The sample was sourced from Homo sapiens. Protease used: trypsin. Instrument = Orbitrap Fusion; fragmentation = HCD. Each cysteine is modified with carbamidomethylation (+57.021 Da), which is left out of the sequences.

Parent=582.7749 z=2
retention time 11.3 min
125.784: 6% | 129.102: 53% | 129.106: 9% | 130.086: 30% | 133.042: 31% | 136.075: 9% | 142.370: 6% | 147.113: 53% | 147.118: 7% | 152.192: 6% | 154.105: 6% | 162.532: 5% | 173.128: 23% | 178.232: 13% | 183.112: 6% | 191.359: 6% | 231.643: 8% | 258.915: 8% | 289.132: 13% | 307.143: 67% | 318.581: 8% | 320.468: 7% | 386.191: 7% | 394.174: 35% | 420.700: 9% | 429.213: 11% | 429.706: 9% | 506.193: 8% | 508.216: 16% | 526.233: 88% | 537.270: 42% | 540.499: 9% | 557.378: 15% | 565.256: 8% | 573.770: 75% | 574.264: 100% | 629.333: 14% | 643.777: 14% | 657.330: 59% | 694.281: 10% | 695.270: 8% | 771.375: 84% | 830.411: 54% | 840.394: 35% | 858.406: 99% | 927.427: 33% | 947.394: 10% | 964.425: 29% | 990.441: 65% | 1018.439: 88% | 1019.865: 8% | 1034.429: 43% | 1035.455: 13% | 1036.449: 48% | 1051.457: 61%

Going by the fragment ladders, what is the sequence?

Charge 2+ and m/z 582.7749 put the neutral mass of the precursor at 1163.535 Da.

Series: y; read from: C-terminus; start: water plus a proton (19.018):
y1 147.113: +128.095 = K
y2 307.143: +160.030 = C(+57.02)
y3 394.174: +87.031 = S
y4 508.216: +114.042 = N
y(n) 694.281: +186.065 = tentatively W, or A + D, or E + G, order unknown
y(n) 964.425: +270.144 = tentatively N + R, order unknown
y(n) 1051.457: +87.032 = S
MH+ exceeds the last y ion by 113.09, corresponding to L/I

b ladder (N-terminus first), start = proton (1.007):
b(n) 657.330: +656.323 = unidentified residues
b(n) 771.375: +114.045 = N
b(n) 858.406: +87.031 = S
b(n) 1018.439: +160.033 = C(+57.02)
MH+ minus water minus the last b ion: 128.09 = K

Sequence with mass gaps: LS{270.144}{186.065}NSCK. Read L as L or I.

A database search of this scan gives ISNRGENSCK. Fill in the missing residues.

NR accounts for the 270.144 gap (calc. 270.144).
GE accounts for the 186.065 gap (calc. 186.064).
Peptide mass: 1163.535 Da (calculated).

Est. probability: 0.99
Ion assignments:
- precursor-NH3(2+), 574.264
- b8, 858.406
- b9, 1018.439
- y9(2+), 526.233
- b7, 771.375
- precursor-H2O(2+), 573.770
- y2, 307.143
- a9, 990.441
- y9, 1051.457
- b6, 657.330
- a8, 830.411
- y1-H2O, 129.102
- y1, 147.113
- y9-NH3, 1034.429
- b8-H2O, 840.394
- y3, 394.174
- imm C(cam), 133.042
- y1-NH3, 130.086
- y8, 964.425
- a2, 173.128
- y4, 508.216
- a6, 629.333
- y2-H2O, 289.132
- y6, 694.281
- y8-NH3, 947.394
- b8(2+), 429.706
- b8-H2O(2+), 420.700
- b7(2+), 386.191
- b2-H2O, 183.112